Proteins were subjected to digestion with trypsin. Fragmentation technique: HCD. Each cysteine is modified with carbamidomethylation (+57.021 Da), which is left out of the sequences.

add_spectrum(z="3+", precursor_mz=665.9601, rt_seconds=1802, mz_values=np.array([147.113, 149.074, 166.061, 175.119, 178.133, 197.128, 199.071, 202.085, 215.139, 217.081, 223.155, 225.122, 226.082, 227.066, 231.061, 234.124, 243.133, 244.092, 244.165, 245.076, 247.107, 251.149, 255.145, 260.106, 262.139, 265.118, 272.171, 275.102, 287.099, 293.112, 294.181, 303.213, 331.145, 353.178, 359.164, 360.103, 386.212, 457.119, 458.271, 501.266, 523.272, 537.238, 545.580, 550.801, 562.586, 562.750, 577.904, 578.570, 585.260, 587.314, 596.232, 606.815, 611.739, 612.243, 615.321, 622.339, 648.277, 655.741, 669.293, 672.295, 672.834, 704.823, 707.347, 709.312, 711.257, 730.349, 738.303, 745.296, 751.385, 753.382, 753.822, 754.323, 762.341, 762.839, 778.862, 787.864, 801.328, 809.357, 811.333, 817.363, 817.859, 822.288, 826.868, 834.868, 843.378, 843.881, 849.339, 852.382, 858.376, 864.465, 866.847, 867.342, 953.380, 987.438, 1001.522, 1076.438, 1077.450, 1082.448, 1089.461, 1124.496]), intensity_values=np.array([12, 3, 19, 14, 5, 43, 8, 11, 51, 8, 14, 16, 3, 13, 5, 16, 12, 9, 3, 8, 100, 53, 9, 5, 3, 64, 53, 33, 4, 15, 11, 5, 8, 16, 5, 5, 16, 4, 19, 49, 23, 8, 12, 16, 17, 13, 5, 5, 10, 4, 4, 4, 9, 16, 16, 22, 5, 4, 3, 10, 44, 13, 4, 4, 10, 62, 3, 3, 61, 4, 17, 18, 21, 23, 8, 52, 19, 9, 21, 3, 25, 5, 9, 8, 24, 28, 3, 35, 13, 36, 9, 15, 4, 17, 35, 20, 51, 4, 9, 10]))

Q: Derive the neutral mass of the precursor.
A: Subtract 1.00728 from the m/z and multiply the result by 3: 1994.858 Da.

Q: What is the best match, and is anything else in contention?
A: EYEDN(+0.98)DEVHIEVHNPR [near certain]

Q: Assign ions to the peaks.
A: 265.118 [a2], 730.349 [y12^2], 751.385 [y6], 272.171 [y2], 251.149 [internal HI], 787.864 [y13^2], 215.139 [internal IE-28], 501.266 [y8^2], 672.834 [y11^2], 864.465 [y7], 1001.522 [y8], 852.382 [y14^2], 275.102 [b2-18], 843.881 [y14-18^2 13C], 843.378 [y14-18^2], 523.272 [y4], 622.339 [y5], 550.801 [y9^2], 386.212 [y3], 225.122 [internal IE-18], 615.321 [y10^2], 293.112 [b2], 175.119 [y1], 223.155 [internal HI-28], 227.066 [internal ED-18], 243.133 [internal IE], 255.145 [y2-17], 778.862 [y13-18^2], 217.081 [internal ED-28], 245.076 [internal ED], 360.103 [internal EDN(+0.98)], 231.061 [internal DN(+0.98)], 262.139 [y4^2]

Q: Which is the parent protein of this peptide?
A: Cleavage and polyadenylation specificity factor subunit 3 (CPSF3, Q9UKF6), residues 434 to 449.